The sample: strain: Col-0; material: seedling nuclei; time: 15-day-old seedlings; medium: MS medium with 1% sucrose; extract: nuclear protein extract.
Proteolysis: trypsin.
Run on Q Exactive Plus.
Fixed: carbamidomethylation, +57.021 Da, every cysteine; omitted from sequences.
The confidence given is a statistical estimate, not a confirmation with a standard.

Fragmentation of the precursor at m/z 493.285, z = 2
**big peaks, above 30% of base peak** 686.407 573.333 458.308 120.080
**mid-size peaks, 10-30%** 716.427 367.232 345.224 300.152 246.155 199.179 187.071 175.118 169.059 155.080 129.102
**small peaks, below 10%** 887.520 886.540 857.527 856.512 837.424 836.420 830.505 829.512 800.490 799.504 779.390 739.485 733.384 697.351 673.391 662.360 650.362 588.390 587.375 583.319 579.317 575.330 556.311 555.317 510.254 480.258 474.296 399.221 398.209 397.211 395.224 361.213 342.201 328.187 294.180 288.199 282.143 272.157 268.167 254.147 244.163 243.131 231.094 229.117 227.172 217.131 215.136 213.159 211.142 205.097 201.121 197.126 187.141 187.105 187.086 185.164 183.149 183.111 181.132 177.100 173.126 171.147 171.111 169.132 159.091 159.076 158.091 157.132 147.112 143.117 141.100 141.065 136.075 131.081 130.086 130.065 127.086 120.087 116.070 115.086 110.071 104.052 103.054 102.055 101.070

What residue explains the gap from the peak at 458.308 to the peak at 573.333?
The gap comes to 115.025. The residue that fits is aspartate (D), residue mass 115.027.

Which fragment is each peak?
y1 at 175.12, y2 at 246.16, y3 at 345.22, y4 at 458.31, y5 at 573.33, y6 at 686.41, y7 at 799.50, y8 at 856.51, b2 at 187.07, b3 at 300.15, y1-NH3 at 158.09, y5-H2O at 555.32, y5-NH3 at 556.31, b2-H2O at 169.06, b3-H2O at 282.14, b4-H2O at 395.22, b5-H2O at 510.25, a1 at 102.06, a2 at 159.08, a3 at 272.16, internal GL-CO at 143.12, internal GL at 171.11, internal LV-CO at 185.16, internal LI-CO at 199.18, internal ID-CO at 201.12, internal LV at 213.16, internal LI at 227.17, internal ID at 229.12, internal DLV at 328.19, internal LID at 342.20, internal GLID at 399.22

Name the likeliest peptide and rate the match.
- EGLIDLVAR: confident

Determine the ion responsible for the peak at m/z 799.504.
The identity of the m/z 799.504 peak is y7: the last 7 residues (LIDLVAR), charge 1+.